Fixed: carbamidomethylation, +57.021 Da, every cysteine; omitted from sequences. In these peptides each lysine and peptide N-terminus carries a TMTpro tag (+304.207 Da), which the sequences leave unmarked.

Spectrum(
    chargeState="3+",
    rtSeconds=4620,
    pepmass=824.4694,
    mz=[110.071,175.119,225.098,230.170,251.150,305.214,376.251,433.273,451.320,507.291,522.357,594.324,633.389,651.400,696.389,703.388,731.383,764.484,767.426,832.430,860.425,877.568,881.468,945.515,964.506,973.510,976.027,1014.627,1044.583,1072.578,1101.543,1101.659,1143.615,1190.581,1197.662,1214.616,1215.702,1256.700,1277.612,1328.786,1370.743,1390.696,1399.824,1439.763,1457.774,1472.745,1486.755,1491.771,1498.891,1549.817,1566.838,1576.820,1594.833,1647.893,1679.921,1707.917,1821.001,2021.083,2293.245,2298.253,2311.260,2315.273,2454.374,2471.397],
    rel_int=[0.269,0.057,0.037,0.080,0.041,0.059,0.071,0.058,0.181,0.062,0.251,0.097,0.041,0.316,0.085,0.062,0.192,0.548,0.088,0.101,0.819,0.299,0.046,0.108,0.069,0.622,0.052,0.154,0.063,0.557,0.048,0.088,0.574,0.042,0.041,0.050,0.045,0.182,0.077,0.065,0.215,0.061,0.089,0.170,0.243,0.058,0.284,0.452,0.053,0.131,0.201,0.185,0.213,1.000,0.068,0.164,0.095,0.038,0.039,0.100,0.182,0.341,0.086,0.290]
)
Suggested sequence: AMSHEIVALNSHLLEAK (99%)
Theoretical neutral mass: 2470.3863 Da
Mass error: +0.0 ppm
Explained intensity: 69%
Bond coverage: 16 of 16
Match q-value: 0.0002
From protein: Brain-enriched guanylate kinase-associated protein (Begain, O88881)
Position in protein: 110-126
Species: Rattus norvegicus
Residues whose order the peaks leave open: none
Marked peaks:
immonium H: 110.071
SH internal: 225.098
HL internal: 251.150
intact tag: 305.214
b1: 376.251
y1: 451.320
b2: 507.291
y2: 522.357
b3: 594.324
y3-H2O: 633.389
y3: 651.400
a4: 703.388
b4: 731.383
y4: 764.484
a5: 832.430
b5: 860.425
y5: 877.568
a6: 945.515
b6: 973.510
y6: 1014.627
a7: 1044.583
b7: 1072.578
y7: 1101.659
b8: 1143.615
y8: 1215.702
b9: 1256.700
y9: 1328.786
b10: 1370.743
y10: 1399.824
b11-H2O: 1439.763
b11: 1457.774
y11: 1498.891
a12: 1566.838
b12-H2O: 1576.820
b12: 1594.833
a13: 1679.921
b13: 1707.917
b14: 1821.001
b16: 2021.083
parent: 2471.397

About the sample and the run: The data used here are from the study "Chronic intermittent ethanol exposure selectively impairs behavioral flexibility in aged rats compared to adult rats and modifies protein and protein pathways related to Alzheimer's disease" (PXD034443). Taxonomy: Rattus norvegicus. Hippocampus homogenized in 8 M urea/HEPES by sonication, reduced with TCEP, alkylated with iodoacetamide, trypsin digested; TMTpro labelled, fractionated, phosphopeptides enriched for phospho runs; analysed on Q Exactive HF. Sample conditions: material: hippocampus; time: young adult (8 weeks old at start); tmt mix: ethanol gavage and water gavage rats; fraction: 7. The proteins had been digested by trypsin. Instrument = Q Exactive HF.